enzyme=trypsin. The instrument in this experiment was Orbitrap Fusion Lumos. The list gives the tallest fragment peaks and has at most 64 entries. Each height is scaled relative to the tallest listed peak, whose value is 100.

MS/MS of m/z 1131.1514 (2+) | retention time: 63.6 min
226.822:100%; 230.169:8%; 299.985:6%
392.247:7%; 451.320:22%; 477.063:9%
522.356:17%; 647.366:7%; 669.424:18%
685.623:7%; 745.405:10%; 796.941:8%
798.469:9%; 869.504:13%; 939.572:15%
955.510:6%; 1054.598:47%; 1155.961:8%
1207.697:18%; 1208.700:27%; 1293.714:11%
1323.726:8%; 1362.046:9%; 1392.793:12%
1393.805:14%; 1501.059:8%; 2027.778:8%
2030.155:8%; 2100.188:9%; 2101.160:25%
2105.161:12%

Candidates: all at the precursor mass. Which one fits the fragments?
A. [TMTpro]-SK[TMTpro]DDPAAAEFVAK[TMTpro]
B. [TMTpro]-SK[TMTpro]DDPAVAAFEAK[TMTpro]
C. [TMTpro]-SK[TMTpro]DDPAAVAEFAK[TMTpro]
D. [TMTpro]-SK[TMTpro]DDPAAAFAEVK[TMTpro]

Option: C; peptide: [TMTpro]-SK[TMTpro]DDPAAVAEFAK[TMTpro]. Matched b and y fragment ions: 8 for A, 9 for B, 13 for C and 7 for D.

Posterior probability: 99%
Interpreted peaks: 451.32 y1, 522.36 y2, 669.42 y3, 798.47 y4, 869.50 y5, 1207.70 y9, 392.25 b1, 939.57 b3, 1054.60 b4, 1293.71 b7, 647.37 b7++, 1392.79 b8, 796.94 b10++, 1393.81 b8 13C